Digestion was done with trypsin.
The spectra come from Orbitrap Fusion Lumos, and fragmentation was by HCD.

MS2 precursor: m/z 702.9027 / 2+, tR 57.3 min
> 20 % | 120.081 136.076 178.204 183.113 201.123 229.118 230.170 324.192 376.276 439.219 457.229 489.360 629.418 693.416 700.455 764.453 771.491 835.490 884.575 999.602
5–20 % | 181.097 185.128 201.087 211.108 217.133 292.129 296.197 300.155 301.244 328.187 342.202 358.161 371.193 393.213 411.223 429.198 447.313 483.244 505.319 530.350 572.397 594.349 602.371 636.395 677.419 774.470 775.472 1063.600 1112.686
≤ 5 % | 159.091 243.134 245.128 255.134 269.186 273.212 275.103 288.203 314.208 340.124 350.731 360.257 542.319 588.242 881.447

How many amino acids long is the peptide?
11 residues long.

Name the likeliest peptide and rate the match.
EVLDIAAGM[Oxidation]IK[TMT6plex], 0.99

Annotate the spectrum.
  201.123 a2
  211.108 b2-H2O
  229.118 b2
  230.170 tag ion
  300.155 DIA internal
  314.208 a3
  324.192 b3-H2O
  328.187 VLD internal
  342.202 b3
  371.193 DIAA internal
  376.276 y1
  439.219 b4-H2O
  457.229 b4
  489.360 y2
  572.397 y3-CH4SO
  629.418 y4-CH4SO
  636.395 y3
  693.416 y4
  700.455 y5-CH4SO
  764.453 y5
  771.491 y6-CH4SO
  835.490 y6
  884.575 y7-CH4SO
  999.602 y8-CH4SO
  1063.600 y8
  1112.686 y9-CH4SO

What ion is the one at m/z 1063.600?
Ion y8 is the peak at m/z 1063.600: the last 8 residues (DIAAGMIK), charge 1+.

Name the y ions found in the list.
y1, y2, y3, y4, y5, y6 and y8.